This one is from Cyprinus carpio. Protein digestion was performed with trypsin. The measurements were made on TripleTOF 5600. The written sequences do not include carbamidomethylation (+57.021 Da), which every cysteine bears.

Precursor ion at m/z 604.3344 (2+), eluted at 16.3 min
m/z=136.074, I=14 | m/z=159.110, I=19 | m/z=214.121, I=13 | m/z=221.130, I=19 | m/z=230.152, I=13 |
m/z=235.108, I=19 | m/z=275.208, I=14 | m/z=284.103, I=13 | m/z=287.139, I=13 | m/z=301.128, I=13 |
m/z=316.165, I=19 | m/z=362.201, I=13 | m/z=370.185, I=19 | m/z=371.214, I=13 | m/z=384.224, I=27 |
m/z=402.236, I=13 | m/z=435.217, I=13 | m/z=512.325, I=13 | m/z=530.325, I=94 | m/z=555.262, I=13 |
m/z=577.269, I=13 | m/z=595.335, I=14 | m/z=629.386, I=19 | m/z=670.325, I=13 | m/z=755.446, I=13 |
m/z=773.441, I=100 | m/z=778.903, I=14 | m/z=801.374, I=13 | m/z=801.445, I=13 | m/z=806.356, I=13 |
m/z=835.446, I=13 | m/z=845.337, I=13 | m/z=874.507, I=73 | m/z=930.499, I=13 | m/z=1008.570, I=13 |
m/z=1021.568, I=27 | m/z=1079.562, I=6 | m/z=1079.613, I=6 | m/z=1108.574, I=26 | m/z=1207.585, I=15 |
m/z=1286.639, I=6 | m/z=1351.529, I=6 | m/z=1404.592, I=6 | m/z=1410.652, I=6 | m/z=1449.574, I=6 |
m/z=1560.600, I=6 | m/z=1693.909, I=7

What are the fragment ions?
275.208 -> y2 +KK, 530.325 -> y5 +PTG, 629.386 -> y6 +V, 773.441 -> y8 +GS, 874.507 -> y9 +T, 1021.568 -> y10 +F, 1108.574 -> y11 +S, 435.217 -> b4, 512.325 -> y5-H2O, 755.446 -> y8-H2O, 316.165 -> b3-H2O, 159.110 -> a2, 595.335 -> p-H2O++, 235.108 -> internal SF, 384.224 -> internal PTGK

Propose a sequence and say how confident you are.
VSFTGSVPTGKK
Posterior probability: 99%

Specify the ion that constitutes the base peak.
You are looking at y8 at m/z 773.441, which corresponds to the last 8 residues (GSVPTGKK), charge 1+.

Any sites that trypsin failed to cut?
The count is 1, after K11.

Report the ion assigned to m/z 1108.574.
Identity of m/z 1108.574: y11 - the last 11 residues (SFTGSVPTGKK), charge 1+.

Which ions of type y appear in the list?
y2, y5, y6, y8, y9, y10 and y11.